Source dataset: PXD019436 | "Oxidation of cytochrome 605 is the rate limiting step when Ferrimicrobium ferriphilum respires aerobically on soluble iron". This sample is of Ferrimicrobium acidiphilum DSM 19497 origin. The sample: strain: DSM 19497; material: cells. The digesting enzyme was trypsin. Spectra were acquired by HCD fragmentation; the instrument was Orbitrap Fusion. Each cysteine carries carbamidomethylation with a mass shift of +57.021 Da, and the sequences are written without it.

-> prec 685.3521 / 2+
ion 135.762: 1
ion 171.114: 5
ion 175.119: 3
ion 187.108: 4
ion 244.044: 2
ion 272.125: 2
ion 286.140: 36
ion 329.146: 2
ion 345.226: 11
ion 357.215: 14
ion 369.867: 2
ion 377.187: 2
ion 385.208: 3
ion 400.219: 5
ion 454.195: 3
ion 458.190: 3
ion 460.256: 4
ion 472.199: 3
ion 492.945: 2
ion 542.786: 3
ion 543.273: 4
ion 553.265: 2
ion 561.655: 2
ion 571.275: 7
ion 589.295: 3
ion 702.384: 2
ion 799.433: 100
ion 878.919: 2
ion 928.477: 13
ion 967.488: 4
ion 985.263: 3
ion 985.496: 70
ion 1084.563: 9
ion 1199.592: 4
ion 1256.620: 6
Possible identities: {"LGDVGEPLQ[Deamidated]DGLR": "99%"}
Modifications: deamidation on Q9
Chemical formula: C58H96N16O22
Error: +0.8 ppm
Bond coverage: 11 of 12
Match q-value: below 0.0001
Taxon: Ferrimicrobium acidiphilum
Precursor neutral mass: 1368.690 Da
Fragment ions:
ion 135.762: 1 [n/a]
ion 171.114: 5 [b2]
ion 175.119: 3 [y1]
ion 187.108: 4 [n/a]
ion 244.044: 2 [n/a]
ion 272.125: 2 [GDV internal]
ion 286.140: 36 [b3]
ion 329.146: 2 [GDVG internal]
ion 345.226: 11 [y3]
ion 357.215: 14 [a4]
ion 369.867: 2 [n/a]
ion 377.187: 2 [n/a]
ion 385.208: 3 [b4]
ion 400.219: 5 [y7^2+]
ion 454.195: 3 [n/a]
ion 458.190: 3 [n/a]
ion 460.256: 4 [y4]
ion 472.199: 3 [n/a]
ion 492.945: 2 [n/a]
ion 542.786: 3 [y10^2+]
ion 543.273: 4 [n/a]
ion 553.265: 2 [b6-H2O]
ion 561.655: 2 [n/a]
ion 571.275: 7 [b6]
ion 589.295: 3 [y5]
ion 702.384: 2 [y6]
ion 799.433: 100 [y7]
ion 878.919: 2 [n/a]
ion 928.477: 13 [y8]
ion 967.488: 4 [y9-H2O]
ion 985.263: 3 [n/a]
ion 985.496: 70 [y9]
ion 1084.563: 9 [y10]
ion 1199.592: 4 [y11]
ion 1256.620: 6 [y12]